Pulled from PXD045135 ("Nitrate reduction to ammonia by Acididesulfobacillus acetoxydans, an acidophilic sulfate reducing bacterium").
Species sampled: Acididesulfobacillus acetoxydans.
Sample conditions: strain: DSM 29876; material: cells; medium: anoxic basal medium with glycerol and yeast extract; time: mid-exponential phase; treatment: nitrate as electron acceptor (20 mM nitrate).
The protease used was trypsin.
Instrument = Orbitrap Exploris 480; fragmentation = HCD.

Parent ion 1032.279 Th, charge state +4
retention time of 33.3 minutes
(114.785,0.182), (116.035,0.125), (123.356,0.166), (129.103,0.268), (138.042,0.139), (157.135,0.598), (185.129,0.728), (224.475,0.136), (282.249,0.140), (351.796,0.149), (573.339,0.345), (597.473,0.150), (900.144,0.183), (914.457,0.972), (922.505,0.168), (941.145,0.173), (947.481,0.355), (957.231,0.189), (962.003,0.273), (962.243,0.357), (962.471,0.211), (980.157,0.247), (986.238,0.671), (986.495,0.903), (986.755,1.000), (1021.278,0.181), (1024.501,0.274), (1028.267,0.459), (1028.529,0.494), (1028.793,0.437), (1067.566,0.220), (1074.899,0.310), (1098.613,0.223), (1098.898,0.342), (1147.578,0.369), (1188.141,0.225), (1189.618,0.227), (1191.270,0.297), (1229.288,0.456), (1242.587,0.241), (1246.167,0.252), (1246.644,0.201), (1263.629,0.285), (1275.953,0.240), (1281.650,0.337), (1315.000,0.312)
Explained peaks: 573.34: y5, 914.46: y8, 1189.62: y10, 1067.57: y18^2, 1188.14: y21^2, 900.14: y24^3, 1281.65: y35^3, 185.13: b2, 1024.50: b10-18, 157.14: a2
Best match: AIVGTNMFAHESGIHADGALKNPLTYEVFKPEDVGLER
Match confidence: toss-up, 60%
Could also be: none